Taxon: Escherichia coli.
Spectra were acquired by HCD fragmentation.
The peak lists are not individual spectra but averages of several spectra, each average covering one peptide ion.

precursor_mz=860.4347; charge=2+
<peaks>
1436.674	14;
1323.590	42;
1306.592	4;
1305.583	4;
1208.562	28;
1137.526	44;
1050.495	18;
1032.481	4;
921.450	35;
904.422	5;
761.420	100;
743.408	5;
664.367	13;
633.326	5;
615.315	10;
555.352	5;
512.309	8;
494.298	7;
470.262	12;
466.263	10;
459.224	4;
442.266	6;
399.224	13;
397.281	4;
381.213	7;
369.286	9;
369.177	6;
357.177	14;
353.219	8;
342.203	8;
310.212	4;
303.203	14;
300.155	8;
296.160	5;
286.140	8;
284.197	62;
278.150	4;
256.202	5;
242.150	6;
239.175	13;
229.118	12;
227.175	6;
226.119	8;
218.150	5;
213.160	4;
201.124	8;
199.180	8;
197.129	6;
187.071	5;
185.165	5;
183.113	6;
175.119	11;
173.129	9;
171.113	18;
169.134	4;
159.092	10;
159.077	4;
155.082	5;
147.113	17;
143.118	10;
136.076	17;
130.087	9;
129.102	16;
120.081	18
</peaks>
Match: LGILDASEC[Carbamidomethyl]PPTYGVK
Estimated confidence: very strong, 99%
Runners-up: none
PTMs: carbamidomethylation on C9; Formula: C76H122N18O25S; Cleavages seen: 12 of 15; Protein: N-acetylmuramic acid 6-phosphate etherase (murQ, P76535); Position in protein: 76-91
Matched peaks:
129.102  y1-H2O
130.087  y1-NH3
136.076  Imm-Y
143.118  a2
147.113  y1
159.077  int AS
171.113  b2
187.071  int DA
199.180  int IL-CO
201.124  int LD-CO
227.175  int IL
229.118  int LD
256.202  a3
278.150  int PPT-H2O
284.197  b3
296.160  int PPT
300.155  int LDA
303.203  y3
342.203  int ILD
369.286  a4
397.281  b4
399.224  int GILD
459.224  int PPTY
466.263  y4
494.298  b5-H2O
512.309  b5
615.315  int PPTYGV
664.367  y6
743.408  y7-H2O
761.420  y7
904.422  y8-NH3
921.450  y8
1032.481  y9-H2O
1050.495  y9
1137.526  y10
1208.562  y11
1305.583  y12-H2O
1306.592  y12-H2O 13C
1323.590  y12
1436.674  y13